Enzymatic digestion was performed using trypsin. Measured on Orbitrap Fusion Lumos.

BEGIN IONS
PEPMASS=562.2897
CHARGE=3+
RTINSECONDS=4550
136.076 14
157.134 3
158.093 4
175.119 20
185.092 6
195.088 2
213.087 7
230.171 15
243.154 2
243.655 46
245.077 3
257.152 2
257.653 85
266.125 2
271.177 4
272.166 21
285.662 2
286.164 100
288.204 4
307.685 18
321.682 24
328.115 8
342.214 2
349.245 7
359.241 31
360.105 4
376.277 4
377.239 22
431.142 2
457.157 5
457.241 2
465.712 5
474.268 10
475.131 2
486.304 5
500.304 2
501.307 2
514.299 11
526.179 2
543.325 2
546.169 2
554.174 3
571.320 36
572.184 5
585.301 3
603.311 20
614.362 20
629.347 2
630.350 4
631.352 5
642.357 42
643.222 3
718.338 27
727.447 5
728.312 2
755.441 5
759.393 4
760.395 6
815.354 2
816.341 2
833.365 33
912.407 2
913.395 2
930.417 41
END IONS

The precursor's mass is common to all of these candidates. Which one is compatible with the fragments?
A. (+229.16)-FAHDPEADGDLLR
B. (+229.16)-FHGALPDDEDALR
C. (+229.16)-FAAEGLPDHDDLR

The answer is (+229.16)-FHGALPDDEDALR, option B. Matched b and y ions by option: 4 for A, 17 for B and 3 for C.

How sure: very strong
Annotated peaks: 158.093: y1-NH3; 175.119: y1; 185.092: internal PD-CO; 195.088: internal HG; 213.087: internal PD; 230.171: whole tag; 245.077: internal DE; 257.653: b2++; 266.125: internal HGA; 271.177: y2-NH3; 286.164: b3++; 288.204: y2; 321.682: b4++; 328.115: internal PDD; 342.214: y3-NH3; 349.245: a1; 359.241: y3; 360.105: internal DDE; 377.239: b1; 431.142: internal DEDA; 457.157: internal PDDE; 457.241: y4-NH3; 465.712: y8++; 474.268: y4; 475.131: internal DDED; 486.304: a2; 514.299: b2; 543.325: a3; 571.320: b3; 572.184: internal PDDED; 585.301: y5-H2O; 603.311: y5; 614.362: a4; 642.357: b4; 643.222: internal PDDEDA; 718.338: y6; 727.447: a5; 755.441: b5; 815.354: y7-H2O; 816.341: y7-NH3; 833.365: y7; 912.407: y8-H2O; 913.395: y8-NH3; 930.417: y8